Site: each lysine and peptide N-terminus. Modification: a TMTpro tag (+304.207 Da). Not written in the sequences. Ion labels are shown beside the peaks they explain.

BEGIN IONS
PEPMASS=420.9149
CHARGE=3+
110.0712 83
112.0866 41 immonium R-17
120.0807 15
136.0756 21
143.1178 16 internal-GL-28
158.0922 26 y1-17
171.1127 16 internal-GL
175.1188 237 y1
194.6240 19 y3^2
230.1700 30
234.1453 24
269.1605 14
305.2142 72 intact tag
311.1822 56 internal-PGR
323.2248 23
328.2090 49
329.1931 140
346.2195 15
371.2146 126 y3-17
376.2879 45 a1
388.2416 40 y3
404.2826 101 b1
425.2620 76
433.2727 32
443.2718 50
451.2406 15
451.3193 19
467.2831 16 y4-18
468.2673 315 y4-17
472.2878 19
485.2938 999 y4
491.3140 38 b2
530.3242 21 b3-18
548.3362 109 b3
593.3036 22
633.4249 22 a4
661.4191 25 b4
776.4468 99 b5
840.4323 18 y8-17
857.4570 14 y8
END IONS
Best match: VSGLDPGRR
Probability: 99%
Formula: C47[13C]7H94N16[15N]2O16
Calculated mass: 1259.7271 Da
Precursor error: -3.3 ppm
Explained intensity: 79%
Cleavages seen: 7 of 8
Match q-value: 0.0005
Measured neutral mass: 1259.723 Da

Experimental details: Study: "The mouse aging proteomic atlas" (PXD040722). Sampled organism(s): Mus musculus. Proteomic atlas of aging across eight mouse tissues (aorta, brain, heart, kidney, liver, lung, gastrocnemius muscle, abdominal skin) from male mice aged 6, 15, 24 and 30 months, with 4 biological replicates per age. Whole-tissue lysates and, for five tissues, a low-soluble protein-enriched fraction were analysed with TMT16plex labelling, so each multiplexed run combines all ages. Recorded for this sample: strain: C57BL/6J; genotype: wild type; mixed in run: ages 6, 15, 24 and 30 months. Proteolytic enzyme: trypsin. The mass spectrometer was Orbitrap Fusion Lumos.